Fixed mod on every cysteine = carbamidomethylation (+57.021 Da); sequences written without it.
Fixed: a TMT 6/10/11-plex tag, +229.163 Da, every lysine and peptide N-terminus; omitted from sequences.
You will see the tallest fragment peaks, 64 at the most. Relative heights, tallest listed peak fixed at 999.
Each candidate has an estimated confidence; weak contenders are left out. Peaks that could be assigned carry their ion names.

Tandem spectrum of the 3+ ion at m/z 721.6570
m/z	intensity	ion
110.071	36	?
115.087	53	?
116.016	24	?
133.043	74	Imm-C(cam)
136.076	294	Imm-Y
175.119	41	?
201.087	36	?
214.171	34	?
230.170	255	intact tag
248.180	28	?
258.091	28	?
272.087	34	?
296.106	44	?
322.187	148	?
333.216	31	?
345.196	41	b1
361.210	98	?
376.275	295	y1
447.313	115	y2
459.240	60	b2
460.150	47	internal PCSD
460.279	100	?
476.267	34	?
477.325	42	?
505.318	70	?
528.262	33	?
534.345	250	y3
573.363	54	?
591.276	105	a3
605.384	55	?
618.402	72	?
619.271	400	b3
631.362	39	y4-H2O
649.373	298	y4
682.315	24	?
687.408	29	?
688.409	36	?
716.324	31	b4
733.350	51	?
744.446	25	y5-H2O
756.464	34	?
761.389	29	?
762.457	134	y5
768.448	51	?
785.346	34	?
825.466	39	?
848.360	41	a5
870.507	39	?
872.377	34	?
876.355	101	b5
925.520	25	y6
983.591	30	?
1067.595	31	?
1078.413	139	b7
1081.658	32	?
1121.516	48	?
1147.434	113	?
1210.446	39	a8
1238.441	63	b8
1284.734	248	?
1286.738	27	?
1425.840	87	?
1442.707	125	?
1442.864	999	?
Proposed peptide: DNCPCSDCYLDSAK (prob. 99%)
Formula: C82[13C]8H141N21[15N]2O32S3
Precursor error: +0.3 ppm
Intensity explained: 47%
Source protein: Gamma-butyrobetaine dioxygenase (BBOX1, O75936)
Taxon: Homo sapiens
Neutral mass: 2161.949 Da
Residues whose order the peaks leave open: S6-D7

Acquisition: Sample from Homo sapiens. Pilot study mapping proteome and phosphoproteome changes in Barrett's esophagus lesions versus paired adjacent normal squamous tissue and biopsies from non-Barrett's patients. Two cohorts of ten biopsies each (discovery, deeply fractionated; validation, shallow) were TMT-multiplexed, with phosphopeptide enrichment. Conditions of this sample: material: esophageal biopsy; multiplexed: Barrett's esophagus, paired adjacent normal and non-Barrett's control biopsies. Peptides were produced with trypsin as the protease. The peptides were measured on Q Exactive HF-X. The peak lists were processed by MaxQuant, which moves fragments of known charge to their 1+ m/z.